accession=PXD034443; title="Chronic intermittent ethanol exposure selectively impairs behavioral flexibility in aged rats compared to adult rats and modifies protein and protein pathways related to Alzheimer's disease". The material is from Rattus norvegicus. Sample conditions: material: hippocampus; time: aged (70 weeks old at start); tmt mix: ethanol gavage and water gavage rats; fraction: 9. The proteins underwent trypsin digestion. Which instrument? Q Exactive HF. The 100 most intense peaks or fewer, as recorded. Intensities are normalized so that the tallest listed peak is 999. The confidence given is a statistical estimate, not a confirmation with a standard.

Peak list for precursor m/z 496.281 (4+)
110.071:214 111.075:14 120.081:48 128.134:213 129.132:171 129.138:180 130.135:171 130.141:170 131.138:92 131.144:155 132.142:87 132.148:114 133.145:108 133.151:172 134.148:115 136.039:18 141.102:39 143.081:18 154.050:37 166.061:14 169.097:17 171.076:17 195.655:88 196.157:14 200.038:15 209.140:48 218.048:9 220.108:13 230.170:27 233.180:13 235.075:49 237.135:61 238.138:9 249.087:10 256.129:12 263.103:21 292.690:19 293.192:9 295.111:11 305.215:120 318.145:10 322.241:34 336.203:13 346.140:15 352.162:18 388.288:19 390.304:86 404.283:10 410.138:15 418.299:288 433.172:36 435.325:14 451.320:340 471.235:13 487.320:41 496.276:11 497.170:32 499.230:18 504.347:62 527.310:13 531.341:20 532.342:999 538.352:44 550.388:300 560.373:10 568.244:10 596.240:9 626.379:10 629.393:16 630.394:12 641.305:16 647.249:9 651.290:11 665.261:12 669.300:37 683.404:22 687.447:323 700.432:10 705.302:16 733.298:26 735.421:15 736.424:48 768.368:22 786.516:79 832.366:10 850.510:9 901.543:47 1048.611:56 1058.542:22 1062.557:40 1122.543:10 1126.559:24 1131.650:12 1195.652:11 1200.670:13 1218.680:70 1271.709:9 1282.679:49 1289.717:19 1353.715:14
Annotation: 110.071: immonium H, 111.075: immonium H+i, 120.081: immonium F, 128.134: reporter ion, 129.132: reporter ion, 129.138: reporter ion, 130.135: reporter ion, 130.141: reporter ion, 131.138: reporter ion, 131.144: reporter ion, 132.142: reporter ion, 132.148: reporter ion, 133.145: reporter ion, 133.151: reporter ion, 134.148: reporter ion, 141.102: internal PA-CO, 169.097: internal PA, 209.140: internal VH-CO, 235.075: internal SM(+15.99), 237.135: internal VH, 238.138: internal VH+i, 256.129: internal PAS, 263.103: internal FD, 295.111: internal M(+15.99)F, 305.215: cleaved tag, 336.203: internal VHV, 352.162: internal DVH, 390.304: a1, 410.138: internal M(+15.99)FD, 418.299: b1, 451.320: y1, 497.170: internal SM(+15.99)FD, 499.230: internal FDVH, 504.347: a2, 532.342: b2, 550.388: y2, 629.393: b3, 630.394: b3+i, 665.261: internal PASM(+15.99)FD, 683.404: b4-NH3, 687.447: y3, 700.432: b4, 786.516: y4, 901.543: y5, 1048.611: y6, 1131.650: y7-CH4SO, 1195.652: y7, 1218.680: y8-CH4SO, 1282.679: y8, 1289.717: y9-CH4SO, 1353.715: y9
Top candidate: (+304.21)-INPASM(+15.99)FDVHVK(+304.21) (95%)
PTMs: a TMTpro tag on the N-terminus, oxidation on M6 and a TMTpro tag on K12
Chemical formula: C77[13C]14H146N18[15N]4O24S
Calculated monoisotopic mass: 1981.0952 Da
Backbone bonds with an ion: 11 of 11
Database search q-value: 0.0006
Source protein: Alpha-1,4 glucan phosphorylase (Pygb, G3V6Y6)
Residues: 558-569
Species: Rattus norvegicus
Observed mass: 1981.095 Da
Stretches of unproven order: none